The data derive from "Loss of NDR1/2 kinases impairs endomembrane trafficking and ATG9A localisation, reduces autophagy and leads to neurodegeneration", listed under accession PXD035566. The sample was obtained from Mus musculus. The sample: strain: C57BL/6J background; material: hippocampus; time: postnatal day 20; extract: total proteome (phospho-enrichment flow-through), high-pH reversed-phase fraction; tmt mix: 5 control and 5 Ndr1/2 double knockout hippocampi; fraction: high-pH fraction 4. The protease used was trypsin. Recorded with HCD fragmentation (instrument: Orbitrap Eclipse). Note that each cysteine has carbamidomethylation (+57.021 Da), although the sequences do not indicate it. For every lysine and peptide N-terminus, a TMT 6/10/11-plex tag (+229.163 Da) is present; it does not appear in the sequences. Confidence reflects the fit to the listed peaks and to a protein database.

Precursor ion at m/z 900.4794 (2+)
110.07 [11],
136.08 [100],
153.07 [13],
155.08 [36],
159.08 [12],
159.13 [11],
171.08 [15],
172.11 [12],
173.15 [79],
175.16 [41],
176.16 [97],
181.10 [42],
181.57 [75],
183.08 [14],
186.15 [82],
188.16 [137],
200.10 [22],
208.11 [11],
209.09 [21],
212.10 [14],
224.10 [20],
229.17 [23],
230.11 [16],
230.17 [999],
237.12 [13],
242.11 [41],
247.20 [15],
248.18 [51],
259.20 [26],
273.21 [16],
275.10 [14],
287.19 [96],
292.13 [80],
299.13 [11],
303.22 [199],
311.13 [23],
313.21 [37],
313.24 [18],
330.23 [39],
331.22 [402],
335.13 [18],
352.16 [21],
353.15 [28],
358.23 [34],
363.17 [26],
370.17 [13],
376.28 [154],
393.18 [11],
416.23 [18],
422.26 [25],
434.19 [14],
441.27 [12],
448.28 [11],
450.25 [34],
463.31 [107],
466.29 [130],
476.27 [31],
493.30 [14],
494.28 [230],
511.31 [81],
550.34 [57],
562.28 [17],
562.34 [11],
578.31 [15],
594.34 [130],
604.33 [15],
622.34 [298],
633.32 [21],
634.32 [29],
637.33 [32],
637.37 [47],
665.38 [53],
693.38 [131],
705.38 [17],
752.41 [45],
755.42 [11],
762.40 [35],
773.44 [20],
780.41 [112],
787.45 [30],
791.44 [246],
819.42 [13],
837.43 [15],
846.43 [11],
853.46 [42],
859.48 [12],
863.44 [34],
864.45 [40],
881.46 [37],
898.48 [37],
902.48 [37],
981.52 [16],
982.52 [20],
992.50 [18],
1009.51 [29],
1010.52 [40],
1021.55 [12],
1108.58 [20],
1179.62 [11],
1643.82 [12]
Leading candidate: TYQASTQPGSSSK
Probability correct: 99%
Mods: only the fixed ones | Calculated monoisotopic mass: 1798.9467 Da | Matched intensity: 69% | Backbone bonds with an ion: 11 of 12 | Taxon: Mus musculus | Neutral mass: 1798.944 Da | Order not fixed by the main ion series: P8-G9
Ions assigned:
376.28 y1
463.31 y2
550.34 y3
637.37 y4
791.44 y6
331.22 b1
494.28 b2
622.34 b3
693.38 b4
780.41 b5
881.46 b6
1009.51 b7
773.44 y6-H2O
902.48 y7-NH3
476.27 b2-H2O
604.33 b3-H2O
762.40 b5-H2O
863.44 b6-H2O
303.22 a1
466.29 a2
594.34 a3
665.38 a4
752.41 a5
853.46 a6
981.52 a7
155.08 internal-PG
159.08 internal-AS
172.11 internal-QA-CO
200.10 internal-QA
212.10 internal-TQ-H2O
224.10 internal-PGS-H2O
230.11 internal-TQ
242.11 internal-PGS
292.13 internal-YQ
363.17 internal-YQA
370.17 internal-QPGS
136.08 imm Y
230.17 cleaved tag